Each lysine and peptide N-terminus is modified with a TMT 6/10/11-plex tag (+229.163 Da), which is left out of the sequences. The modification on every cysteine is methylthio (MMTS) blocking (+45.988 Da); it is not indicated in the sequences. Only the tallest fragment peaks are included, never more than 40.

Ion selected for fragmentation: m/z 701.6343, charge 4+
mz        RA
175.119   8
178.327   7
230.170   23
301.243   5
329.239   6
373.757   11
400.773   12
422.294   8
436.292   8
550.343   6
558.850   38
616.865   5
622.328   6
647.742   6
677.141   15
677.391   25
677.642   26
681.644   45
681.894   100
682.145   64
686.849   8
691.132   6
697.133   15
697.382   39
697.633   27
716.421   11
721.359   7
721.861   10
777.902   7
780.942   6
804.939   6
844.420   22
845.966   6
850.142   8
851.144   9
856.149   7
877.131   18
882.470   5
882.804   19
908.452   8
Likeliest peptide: VKNAY(+79.97)EESLDQLETLKR, probability 99%
Modified residues: phosphorylation on Y5
Chemical formula: C112[13C]12H207N27[15N]3O40P
Calculated mass: 2802.5137 Da
Mass error: -2.0 ppm
Bonds covered: 9 of 16
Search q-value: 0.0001
From protein: Myosin-4 (Myh4, Q5SX39)
Precursor neutral mass: 2802.508 Da
Fragment annotation: y1 at 175.119 | y4++ at 373.757 | y7++ at 558.850 | y10++ at 716.421 | y11++ at 780.942 | b1 at 329.239 | b3++ at 400.773 | b4++ at 436.292 | b6++ at 622.328 | b7++ at 686.849 | b10++ at 844.420 | b11++ at 908.452 | b8-H2O++ at 721.359 | b9-H2O++ at 777.902 | a1 at 301.243 | parent-H3PO4++++ at 677.141 | parent-H2O++++ at 697.133 | parent-NH3++++ at 697.382 | intact tag at 230.170 | parent-H3PO4++++ 13C at 677.391 | parent-H3PO4++++ 13C2 at 677.642 | parent-NH3++++ 13C at 697.633 | b8-H2O++ 13C at 721.861

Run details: The sample derives from Mus musculus. Tissue proteins extracted, trypsin digested, TMT 10-plex labeled and pooled; acetyl-lysine immunoaffinity enrichment, then TiO2 phosphopeptide enrichment of flow-through; 2D nanoLC-MS/MS on Dionex UltiMate 3000 with Orbitrap Fusion Lumos, MS2 quantification. Experimental condition: strain: C57BL/6J; material: quadriceps muscle; extract: TiO2 phosphopeptide enrichment (acetyl-lysine flow-through); sex: male; mixed groups: young, aged, aged + Corylin, pooled reference. Protein digestion was performed with trypsin. Tandem mass spectra were obtained on Orbitrap Fusion Lumos.